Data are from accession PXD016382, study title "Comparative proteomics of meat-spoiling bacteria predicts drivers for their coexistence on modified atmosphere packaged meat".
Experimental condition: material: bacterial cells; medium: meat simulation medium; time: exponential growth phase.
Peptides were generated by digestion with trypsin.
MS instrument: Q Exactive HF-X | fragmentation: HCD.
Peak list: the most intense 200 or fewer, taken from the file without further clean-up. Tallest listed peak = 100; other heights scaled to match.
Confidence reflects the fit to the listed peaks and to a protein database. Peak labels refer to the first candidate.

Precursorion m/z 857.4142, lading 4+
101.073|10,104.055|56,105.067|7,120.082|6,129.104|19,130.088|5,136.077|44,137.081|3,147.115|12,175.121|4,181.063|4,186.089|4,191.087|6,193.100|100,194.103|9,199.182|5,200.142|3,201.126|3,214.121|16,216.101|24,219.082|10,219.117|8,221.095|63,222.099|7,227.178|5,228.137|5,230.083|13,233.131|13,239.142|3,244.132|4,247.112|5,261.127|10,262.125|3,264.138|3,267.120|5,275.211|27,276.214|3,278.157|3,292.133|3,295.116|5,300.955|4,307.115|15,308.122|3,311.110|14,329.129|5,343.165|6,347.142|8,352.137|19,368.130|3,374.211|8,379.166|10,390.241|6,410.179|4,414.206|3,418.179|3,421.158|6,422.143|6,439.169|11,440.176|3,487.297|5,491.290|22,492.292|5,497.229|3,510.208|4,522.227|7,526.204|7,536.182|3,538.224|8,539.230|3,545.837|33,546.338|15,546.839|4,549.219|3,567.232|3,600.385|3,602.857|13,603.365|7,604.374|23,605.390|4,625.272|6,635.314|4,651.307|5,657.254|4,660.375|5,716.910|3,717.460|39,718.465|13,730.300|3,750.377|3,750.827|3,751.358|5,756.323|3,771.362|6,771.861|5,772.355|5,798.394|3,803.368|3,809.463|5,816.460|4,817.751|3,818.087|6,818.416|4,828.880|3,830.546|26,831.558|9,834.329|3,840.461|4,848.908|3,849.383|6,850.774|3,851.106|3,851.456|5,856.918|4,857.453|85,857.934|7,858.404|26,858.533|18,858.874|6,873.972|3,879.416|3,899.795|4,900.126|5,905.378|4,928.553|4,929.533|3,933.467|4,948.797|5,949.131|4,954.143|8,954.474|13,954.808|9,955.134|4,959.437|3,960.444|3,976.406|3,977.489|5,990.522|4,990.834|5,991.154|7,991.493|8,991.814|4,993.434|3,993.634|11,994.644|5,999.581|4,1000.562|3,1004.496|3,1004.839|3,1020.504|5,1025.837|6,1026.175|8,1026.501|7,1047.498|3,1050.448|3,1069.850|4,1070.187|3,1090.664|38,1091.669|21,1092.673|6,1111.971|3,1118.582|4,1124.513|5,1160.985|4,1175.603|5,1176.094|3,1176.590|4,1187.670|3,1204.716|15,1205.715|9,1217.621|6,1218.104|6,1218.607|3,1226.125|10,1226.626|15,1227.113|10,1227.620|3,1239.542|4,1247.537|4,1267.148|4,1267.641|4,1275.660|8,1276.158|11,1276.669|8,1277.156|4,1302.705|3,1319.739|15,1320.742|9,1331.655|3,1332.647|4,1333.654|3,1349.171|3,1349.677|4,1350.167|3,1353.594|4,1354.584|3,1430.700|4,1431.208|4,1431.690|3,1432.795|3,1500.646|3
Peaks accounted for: Imm-Q = 101.07 | Imm-M = 104.06 | y1-H2O = 129.10 | y1-NH3 = 130.09 | Imm-Y = 136.08 | Imm-Y isotope = 137.08 | y1 = 147.12 | int. AN = 186.09 | int. MS-CO = 191.09 | a2 = 193.10 | a2 isotope = 194.10 | int. IL-CO = 199.18 | int. NL-CO = 200.14 | int. VT = 201.13 | int. SQ = 216.10 | int. MS = 219.08 | b2 = 221.10 | b2 isotope = 222.10 | int. IL = 227.18 | int. NL = 228.14 | int. PY-CO = 233.13 | int. DK = 244.13 | int. PY = 261.13 | int. QY-CO = 264.14 | int. YM-CO = 267.12 | y2 = 275.21 | y2 isotope = 276.21 | int. QY = 292.13 | int. YM = 295.12 | int. YM[+15.9949] = 311.11 | int. NLD = 343.17 | int. MSQ = 347.14 | b3 = 352.14 | int. PYI = 374.21 | int. SQY = 379.17 | y3 = 390.24 | int. YM[+15.9949]V = 410.18 | int. ANLD = 414.21 | b4-H2O = 421.16 | b4 = 439.17 | b4 isotope = 440.18 | int. PYIL = 487.30 | y4 = 491.29 | y4 isotope = 492.29 | int. YMSQ = 510.21 | int. SQYM[+15.9949] = 526.20 | y9++ = 545.84 | y9++ isotope = 546.34 | y9++ 2nd isotope = 546.84 | b5-H2O = 549.22 | b5 = 567.23 | int. PYILI = 600.39 | y10++ = 602.86 | y5 = 604.37 | y11++ = 660.38 | y12++ = 716.91 | y6 = 717.46 | y6 isotope = 718.47 | b6 = 730.30 | y14++ = 809.46 | y21+++ = 817.75 | y21+++ isotope = 818.09 | y21+++ 2nd isotope = 818.42 | y7 = 830.55 | y22+++ = 850.77 | y22+++ isotope = 851.11 | y15++ = 873.97 | y23+++ = 899.80 | y23+++ isotope = 900.13 | b15++ = 905.38 | y24+++ = 954.14 | y24+++ isotope = 954.47 | y24+++ 2nd isotope = 954.81 | y24+++ 3rd isotope = 955.13 | b8 = 976.41 | y26+++ = 1025.84 | y26+++ isotope = 1026.18 | y26+++ 2nd isotope = 1026.50 | y9 = 1090.66 | y9 isotope = 1091.67 | y9 2nd isotope = 1092.67 | b19++ = 1111.97 | y20++ = 1175.60 | y10 = 1204.72 | y10 isotope = 1205.72 | y21-NH3++ = 1217.62 | y21++ = 1226.13 | y21++ isotope = 1226.63 | y22-NH3++ = 1267.15 | y22-NH3++ isotope = 1267.64 | y22++ = 1275.66 | y22++ isotope = 1276.16 | y22++ 2nd isotope = 1276.67 | y11-NH3 = 1302.71 | y11 = 1319.74 | y11 isotope = 1320.74 | y23++ = 1349.17 | y23++ isotope = 1349.68 | y23++ 2nd isotope = 1350.17 | y24++ = 1430.70 | y24++ isotope = 1431.21
Plausible peptides: {"GYMSQYM[+15.9949]VTDNDKMEANLDNPYILITDKK": 0.99}
Formula: C148H232N36O51S3 | Calculated mass: 3425.5829 Da | Precursor mass error: +13.1 ppm | Share of listed intensity explained: 65% | Cleavages seen: 21 of 28 | Precursor neutral mass: 3425.628 Da | Residues whose order the peaks leave open: G1-Y2, D10-M14, A16-N17, P21-Y22